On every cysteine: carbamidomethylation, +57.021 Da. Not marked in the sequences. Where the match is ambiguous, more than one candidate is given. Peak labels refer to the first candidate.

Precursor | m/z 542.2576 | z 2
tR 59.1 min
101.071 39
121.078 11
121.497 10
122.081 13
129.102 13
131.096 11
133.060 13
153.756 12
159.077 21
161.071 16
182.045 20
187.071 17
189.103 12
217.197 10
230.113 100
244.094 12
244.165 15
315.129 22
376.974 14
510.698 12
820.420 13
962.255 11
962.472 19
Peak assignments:
ion	m/z
immonium Q	101.071
y1	133.060
a2	159.077
b2	187.071
y2	230.113
b3	315.129
Likeliest peptide: ADQPLTNNPN
Match probability: 70%
Not ruled out: something else - 30%

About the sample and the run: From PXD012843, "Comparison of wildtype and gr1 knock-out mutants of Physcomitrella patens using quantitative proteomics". Species: Physcomitrium patens. 15N metabolic labelling of protonema, mill homogenisation, SDS extraction, FASP tryptic digestion; nanoLC C18 50 cm gradient on Q Exactive Plus, positive mode, top-12 HCD data-dependent acquisition. Conditions of this sample: material: protonema; treatment: high light; time: 1 h; mixed genotypes: wild type background (plastid roGFP2 sensor line) and gr1 knockout. Digestion: trypsin. The spectra were recorded with HCD fragmentation.